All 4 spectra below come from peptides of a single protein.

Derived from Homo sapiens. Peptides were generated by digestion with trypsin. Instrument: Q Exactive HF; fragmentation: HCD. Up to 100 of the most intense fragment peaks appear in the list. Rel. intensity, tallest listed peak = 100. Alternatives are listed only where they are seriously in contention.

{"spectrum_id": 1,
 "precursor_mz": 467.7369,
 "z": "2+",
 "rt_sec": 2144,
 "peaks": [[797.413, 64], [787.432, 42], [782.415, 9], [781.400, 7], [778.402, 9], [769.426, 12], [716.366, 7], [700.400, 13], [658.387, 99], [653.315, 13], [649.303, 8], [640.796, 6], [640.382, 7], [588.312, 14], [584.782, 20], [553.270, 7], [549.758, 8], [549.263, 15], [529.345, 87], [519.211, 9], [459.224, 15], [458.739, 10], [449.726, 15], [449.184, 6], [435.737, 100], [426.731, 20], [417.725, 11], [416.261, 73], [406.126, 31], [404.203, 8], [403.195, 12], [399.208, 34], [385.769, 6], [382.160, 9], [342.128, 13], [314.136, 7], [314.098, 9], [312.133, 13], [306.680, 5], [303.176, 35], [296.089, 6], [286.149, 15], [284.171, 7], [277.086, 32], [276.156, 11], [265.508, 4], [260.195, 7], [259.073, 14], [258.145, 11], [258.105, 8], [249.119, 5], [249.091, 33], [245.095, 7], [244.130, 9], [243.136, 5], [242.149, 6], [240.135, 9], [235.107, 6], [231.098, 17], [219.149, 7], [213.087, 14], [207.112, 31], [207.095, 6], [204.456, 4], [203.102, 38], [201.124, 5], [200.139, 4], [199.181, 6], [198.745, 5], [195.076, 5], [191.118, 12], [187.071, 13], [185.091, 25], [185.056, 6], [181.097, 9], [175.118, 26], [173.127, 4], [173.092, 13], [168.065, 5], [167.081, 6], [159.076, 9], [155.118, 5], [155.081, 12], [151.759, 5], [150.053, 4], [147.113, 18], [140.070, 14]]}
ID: M(ox)EEIIQR (confident)
Peaks accounted for: y1 = 175.118, y2 = 303.176, y3 = 416.261, y4 = 529.345, y5 = 658.387, y6 = 787.432, b2 = 277.086, b3 = 406.126, b4 = 519.211, y2-NH3 = 286.149, y5-H2O = 640.382, y6-H2O = 769.426, b2-CH4SO = 213.087, b2-H2O = 259.073, b3-CH4SO = 342.128, a2 = 249.091, precursor-CH4SO++ = 435.737, precursor-NH3++ = 459.224

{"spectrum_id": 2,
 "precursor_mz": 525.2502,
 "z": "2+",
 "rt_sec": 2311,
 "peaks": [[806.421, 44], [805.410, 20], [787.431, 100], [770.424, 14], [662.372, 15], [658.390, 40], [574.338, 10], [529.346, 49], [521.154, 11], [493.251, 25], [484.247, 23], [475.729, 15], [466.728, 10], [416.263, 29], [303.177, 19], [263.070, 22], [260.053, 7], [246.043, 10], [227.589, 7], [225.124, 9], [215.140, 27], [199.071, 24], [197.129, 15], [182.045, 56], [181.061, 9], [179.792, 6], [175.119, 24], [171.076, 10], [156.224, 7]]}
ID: DM(ox)EEIIQR (confident)
Peaks accounted for: y1 = 175.119, y2 = 303.177, y3 = 416.263, y4 = 529.346, y5 = 658.390, y6 = 787.431, b2 = 263.070, b4 = 521.154, b2-CH4SO = 199.071, precursor-CH4SO++ = 493.251

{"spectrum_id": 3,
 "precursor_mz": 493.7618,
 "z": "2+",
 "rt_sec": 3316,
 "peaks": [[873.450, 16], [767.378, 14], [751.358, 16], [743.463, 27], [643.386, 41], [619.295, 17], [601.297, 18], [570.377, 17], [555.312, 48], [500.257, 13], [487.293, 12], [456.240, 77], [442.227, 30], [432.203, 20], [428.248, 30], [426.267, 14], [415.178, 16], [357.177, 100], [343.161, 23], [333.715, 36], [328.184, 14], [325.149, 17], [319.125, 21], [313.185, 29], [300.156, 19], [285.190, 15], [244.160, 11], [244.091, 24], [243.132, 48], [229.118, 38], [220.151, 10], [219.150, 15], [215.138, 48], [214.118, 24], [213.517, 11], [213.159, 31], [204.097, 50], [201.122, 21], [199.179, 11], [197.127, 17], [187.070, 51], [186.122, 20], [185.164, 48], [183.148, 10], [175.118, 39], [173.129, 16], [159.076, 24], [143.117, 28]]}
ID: IENVVLDAN (confident)
Peaks accounted for: y2 = 204.097, y3 = 319.125, y4 = 432.203, b2 = 243.132, b3 = 357.177, b4 = 456.240, b5 = 555.312, y2-NH3 = 187.070, y4-NH3 = 415.178, a2 = 215.138, a4 = 428.248, int LDA = 300.156, int NVV = 313.185, int ENV-H2O = 325.149, int VLD = 328.184, int ENV = 343.161, int NVVL = 426.267, int ENVV = 442.227

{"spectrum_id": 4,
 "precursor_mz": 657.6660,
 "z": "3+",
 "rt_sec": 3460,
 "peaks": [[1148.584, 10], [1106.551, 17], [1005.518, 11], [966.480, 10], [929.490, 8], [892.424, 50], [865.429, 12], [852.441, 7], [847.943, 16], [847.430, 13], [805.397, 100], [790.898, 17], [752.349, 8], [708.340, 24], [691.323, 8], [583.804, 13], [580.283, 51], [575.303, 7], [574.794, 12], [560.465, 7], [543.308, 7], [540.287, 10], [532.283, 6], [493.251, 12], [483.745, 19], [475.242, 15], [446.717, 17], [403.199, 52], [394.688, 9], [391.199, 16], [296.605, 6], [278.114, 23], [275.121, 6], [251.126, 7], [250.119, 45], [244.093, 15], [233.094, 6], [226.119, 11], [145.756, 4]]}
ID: NYLSHHLTISPQSGNFR (confident)
Peaks accounted for: y4 = 493.251, y5 = 580.283, y6 = 708.340, y7 = 805.397, y7++ = 403.199, y8 = 892.424, y8++ = 446.717, y9 = 1005.518, y10 = 1106.551, y14++ = 790.898, y15++ = 847.430, b2 = 278.114, b3 = 391.199, b6 = 752.349, b7 = 865.429, b8 = 966.480, b8++ = 483.745, b9++ = 540.287, b10++ = 583.804, y4-H2O = 475.242, y6-NH3 = 691.323, y7-NH3++ = 394.688, b10-H2O = 1148.584, b10-H2O++ = 574.794, a2 = 250.119, int PQ = 226.119

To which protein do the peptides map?
Polyadenylate-binding protein-interacting protein 1 (PAIP1, Q9H074).

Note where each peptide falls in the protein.
NYLSHHLTISPQSGNFR (223-239), DMEEIIQR (341-348), MEEIIQR (342-348), IENVVLDAN (349-357).

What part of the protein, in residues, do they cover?
The peptides cover 34 of the 479 residues, i.e. 7%.